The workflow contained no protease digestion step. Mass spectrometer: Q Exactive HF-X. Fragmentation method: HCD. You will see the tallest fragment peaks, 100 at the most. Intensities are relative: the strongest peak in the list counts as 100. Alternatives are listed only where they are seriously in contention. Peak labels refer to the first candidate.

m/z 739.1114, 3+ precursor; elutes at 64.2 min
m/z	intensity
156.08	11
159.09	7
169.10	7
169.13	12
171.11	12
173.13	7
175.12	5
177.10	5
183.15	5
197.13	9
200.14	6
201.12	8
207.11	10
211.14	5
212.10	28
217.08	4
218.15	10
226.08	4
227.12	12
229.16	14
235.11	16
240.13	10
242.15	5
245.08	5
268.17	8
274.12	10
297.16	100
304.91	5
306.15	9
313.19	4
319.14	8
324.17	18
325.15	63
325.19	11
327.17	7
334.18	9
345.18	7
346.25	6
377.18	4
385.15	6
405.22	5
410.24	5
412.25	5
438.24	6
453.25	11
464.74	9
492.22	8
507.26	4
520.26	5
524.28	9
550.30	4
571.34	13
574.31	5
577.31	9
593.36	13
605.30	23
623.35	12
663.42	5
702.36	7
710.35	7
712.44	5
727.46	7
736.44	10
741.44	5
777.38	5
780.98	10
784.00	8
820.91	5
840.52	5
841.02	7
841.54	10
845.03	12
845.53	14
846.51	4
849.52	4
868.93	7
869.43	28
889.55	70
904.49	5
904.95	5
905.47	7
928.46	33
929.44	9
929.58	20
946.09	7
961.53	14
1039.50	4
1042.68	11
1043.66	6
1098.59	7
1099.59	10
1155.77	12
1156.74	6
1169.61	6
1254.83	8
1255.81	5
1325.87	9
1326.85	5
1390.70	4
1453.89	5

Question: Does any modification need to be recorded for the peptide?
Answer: Reportable modification: yes; cyclisation to pyroglutamate on the N-terminus.

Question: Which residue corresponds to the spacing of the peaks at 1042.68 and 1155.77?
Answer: Between the peaks lies a gap of 113.09, matching leucine or isoleucine (L/I), for which the residue mass is 113.08.

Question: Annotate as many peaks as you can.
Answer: 218.15 y2+, 346.25 y3+, 929.58 y8+, 1042.68 y9+, 1155.77 y10+, 1254.83 y11+, 1325.87 y12+, 663.42 y12++, 1453.89 y13+, 727.46 y13++, 784.00 y14++, 841.02 y15++, 889.55 y16++, 946.09 y17++, 226.08 b3+, 325.15 b4+, 438.24 b5+, 200.14 y2-H2O+, 201.12 y2-NH3+, 1043.66 y20-H2O++, 297.16 a4+, 410.24 a5+, 313.19 int IQA, 325.19 int LPN, 412.25 int IQAV, 453.25 int PNIQ, 524.28 int PNIQA, 623.35 int PNIQAV, 712.44 int PKKTEK

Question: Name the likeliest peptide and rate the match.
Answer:
1) [-17.0265]-QGGVLPNIQAVLLPKKTEKKA [0.99]
Further peaks fit a co-eluting peptide: AVYAAPSYGYAHGYGIPIWR, charge 3, m/z 738.04; its peaks: 171.11 b2+, 175.12 y1+, 334.18 b3+, 405.22 b4+, 571.34 y4+, 741.44 y6+, 961.53 y8+, 1098.59 y9+